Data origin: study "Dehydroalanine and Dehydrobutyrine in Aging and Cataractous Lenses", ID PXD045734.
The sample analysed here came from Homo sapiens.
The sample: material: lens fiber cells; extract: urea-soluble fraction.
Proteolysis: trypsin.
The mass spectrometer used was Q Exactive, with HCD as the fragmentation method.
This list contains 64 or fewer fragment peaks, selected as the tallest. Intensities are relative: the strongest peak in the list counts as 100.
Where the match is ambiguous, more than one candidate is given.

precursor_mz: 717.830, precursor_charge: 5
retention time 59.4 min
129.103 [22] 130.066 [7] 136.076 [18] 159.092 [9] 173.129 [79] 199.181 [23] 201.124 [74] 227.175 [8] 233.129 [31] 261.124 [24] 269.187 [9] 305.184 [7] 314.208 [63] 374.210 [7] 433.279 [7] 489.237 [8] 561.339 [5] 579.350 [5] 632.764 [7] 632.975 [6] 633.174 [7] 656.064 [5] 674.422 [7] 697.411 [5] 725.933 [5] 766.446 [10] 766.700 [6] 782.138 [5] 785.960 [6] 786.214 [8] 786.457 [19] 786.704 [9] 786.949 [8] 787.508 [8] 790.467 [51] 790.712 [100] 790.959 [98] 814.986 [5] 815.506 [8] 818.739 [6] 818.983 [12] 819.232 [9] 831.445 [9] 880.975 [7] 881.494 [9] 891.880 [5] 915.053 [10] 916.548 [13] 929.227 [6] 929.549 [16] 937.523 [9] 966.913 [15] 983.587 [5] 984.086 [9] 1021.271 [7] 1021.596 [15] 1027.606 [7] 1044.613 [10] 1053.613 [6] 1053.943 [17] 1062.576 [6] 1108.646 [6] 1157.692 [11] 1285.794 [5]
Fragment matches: 305.184 [y3 +GTK] | 433.279 [y4 +K] | 561.339 [y5 +Q] | 674.422 [y6 +I] | 787.508 [y7 +L] | 916.548 [y8 +E] | 1044.613 [y9 +Q] | 1157.692 [y10 +L] | 579.350 [y10++] | 1285.794 [y11 +K] | 814.986 [y14++ +MVL] | 915.053 [y16++ +SI] | 983.587 [y17++ +H] | 656.064 [y17+++] | 1108.646 [y19++ +HL] | 782.138 [y20+++ +K] | 966.913 [y25+++] | 1021.271 [y26+++ +Y] | 1053.613 [y27+++ +P] | 201.124 [b2 +SL] | 314.208 [b3 +L] | 129.103 [y1-H2O] | 173.129 [a2] | 374.210 [int(IPY)] | 489.237 [int(PYLD)] | 136.076 [immonium Y] | 984.086 [y17++ iso1] | 1021.596 [y26+++ iso1] | 1053.943 [y27+++ iso1]
Sequences that fit: {"SLLIPYLDNLVKHLHSIMVLKLQELIQKGTK": "good, 90%"}
Elemental formula: C166H282N42O43S
Calculated mass: 3584.0892 Da
Explained intensity: 45%
Backbone bonds with an ion: 19 of 30
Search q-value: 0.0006
Protein: Importin-5 (IPO5, O00410)
Residues: 476-506
Taxon: Homo sapiens
Neutral mass: 3584.114 Da
Order taken from the database: S1-L2, L7-V11, H13-L14, S16-I17, M18-L20, G29-K31